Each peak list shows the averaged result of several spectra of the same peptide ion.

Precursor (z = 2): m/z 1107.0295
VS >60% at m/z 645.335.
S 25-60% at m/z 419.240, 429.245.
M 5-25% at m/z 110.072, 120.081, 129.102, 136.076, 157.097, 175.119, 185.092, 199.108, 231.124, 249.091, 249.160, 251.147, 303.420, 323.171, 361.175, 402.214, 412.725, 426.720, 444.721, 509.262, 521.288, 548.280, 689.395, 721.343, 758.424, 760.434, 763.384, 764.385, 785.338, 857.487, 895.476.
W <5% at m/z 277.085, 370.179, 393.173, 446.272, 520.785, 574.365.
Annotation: 175.119 is y(1), 419.240 is y(3), 548.280 is y(4), 645.335 is y(5), 758.424 is y(6), 895.476 is y(7), 402.214 is y(3)-NH3, 249.091 is internal-M(ox)E-CO, 251.147 is internal-HL, 277.085 is internal-M(ox)E, 110.072 is H immonium, 120.081 is F immonium, 136.076 is Y immonium
Potential peptides:
  M(ox)KDYVM(ox)ENFKHLPEPFR	very likely, 90%
Mods: oxidation on M1 and oxidation on M6
Molecular formula: C100H149N25O28S2
Matched intensity: 50%
Bond coverage: 6 of 16

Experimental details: The sample was taken from Escherichia coli. Fragmentation mode: HCD.